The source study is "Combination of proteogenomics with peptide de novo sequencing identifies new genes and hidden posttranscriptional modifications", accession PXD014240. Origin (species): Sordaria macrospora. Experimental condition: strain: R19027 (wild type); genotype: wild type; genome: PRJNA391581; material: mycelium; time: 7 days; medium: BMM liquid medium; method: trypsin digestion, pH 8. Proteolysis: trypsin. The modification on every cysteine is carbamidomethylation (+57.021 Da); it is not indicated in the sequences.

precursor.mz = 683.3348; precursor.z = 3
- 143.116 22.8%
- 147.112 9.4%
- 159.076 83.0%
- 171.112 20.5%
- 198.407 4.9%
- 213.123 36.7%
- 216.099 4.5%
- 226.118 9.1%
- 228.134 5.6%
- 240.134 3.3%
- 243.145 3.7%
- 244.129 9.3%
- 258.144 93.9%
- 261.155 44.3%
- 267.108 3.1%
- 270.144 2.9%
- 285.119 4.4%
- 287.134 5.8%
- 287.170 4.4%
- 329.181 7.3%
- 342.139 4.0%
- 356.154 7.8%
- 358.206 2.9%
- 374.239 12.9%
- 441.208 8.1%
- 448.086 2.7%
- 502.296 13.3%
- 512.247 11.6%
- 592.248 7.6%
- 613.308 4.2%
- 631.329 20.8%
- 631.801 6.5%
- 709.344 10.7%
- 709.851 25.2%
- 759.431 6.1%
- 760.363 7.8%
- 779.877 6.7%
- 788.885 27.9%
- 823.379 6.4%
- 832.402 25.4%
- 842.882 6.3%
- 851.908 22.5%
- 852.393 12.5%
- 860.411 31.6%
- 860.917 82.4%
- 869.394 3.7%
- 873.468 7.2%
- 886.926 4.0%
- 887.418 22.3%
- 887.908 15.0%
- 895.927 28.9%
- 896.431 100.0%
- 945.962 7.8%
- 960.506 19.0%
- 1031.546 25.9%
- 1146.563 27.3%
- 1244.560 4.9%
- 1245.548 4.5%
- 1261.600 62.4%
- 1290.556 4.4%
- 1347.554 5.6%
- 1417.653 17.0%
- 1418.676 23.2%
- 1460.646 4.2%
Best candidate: SAVAGSGTGVDDASNKEQINK
Estimated probability: 99%
PTMs: none
Elemental formula: C82H138N26O35
Share of listed intensity explained: 50%
Cleavages seen: 13 of 20
From protein: Uncharacterized protein (SMACR_00703, A0A8S8ZWT8)
Organism: Sordaria macrospora
Measured neutral mass: 2046.983 Da
Order not fixed by the main ion series: S1-A2, G5-V10, S14-N15
Assigned peaks:
- 143.116 22.8% <unknown>
- 147.112 9.4% <y_1>
- 159.076 83.0% <b_2>
- 171.112 20.5% <int AV>
- 198.407 4.9% <unknown>
- 213.123 36.7% <unknown>
- 216.099 4.5% <int AGS>
- 226.118 9.1% <unknown>
- 228.134 5.6% <int IN>
- 240.134 3.3% <b_3-18>
- 243.145 3.7% <y_2-18>
- 244.129 9.3% <y_2-17>
- 258.144 93.9% <b_3>
- 261.155 44.3% <y_2>
- 267.108 3.1% <unknown>
- 270.144 2.9% <unknown>
- 285.119 4.4% <unknown>
- 287.134 5.8% <unknown>
- 287.170 4.4% <unknown>
- 329.181 7.3% <b_4>
- 342.139 4.0% <unknown>
- 356.154 7.8% <unknown>
- 358.206 2.9% <unknown>
- 374.239 12.9% <y_3>
- 441.208 8.1% <unknown>
- 448.086 2.7% <unknown>
- 502.296 13.3% <y_4>
- 512.247 11.6% <b_7-18>
- 592.248 7.6% <unknown>
- 613.308 4.2% <unknown>
- 631.329 20.8% <unknown>
- 631.801 6.5% <unknown>
- 709.344 10.7% <unknown>
- 709.851 25.2% <unknown>
- 759.431 6.1% <y_6>
- 760.363 7.8% <unknown>
- 779.877 6.7% <unknown>
- 788.885 27.9% <unknown>
- 823.379 6.4% <y_16-17^2>
- 832.402 25.4% <unknown>
- 842.882 6.3% <unknown>
- 851.908 22.5% <unknown>
- 852.393 12.5% <unknown>
- 860.411 31.6% <y_17^2>
- 860.917 82.4% <unknown>
- 869.394 3.7% <unknown>
- 873.468 7.2% <unknown>
- 886.926 4.0% <y_18-18^2>
- 887.418 22.3% <y_18-17^2>
- 887.908 15.0% <unknown>
- 895.927 28.9% <y_18^2>
- 896.431 100.0% <unknown>
- 945.962 7.8% <unknown>
- 960.506 19.0% <y_8>
- 1031.546 25.9% <y_9>
- 1146.563 27.3% <y_10>
- 1244.560 4.9% <unknown>
- 1245.548 4.5% <unknown>
- 1261.600 62.4% <y_11>
- 1290.556 4.4% <unknown>
- 1347.554 5.6% <unknown>
- 1417.653 17.0% <b_16>
- 1418.676 23.2% <unknown>
- 1460.646 4.2% <unknown>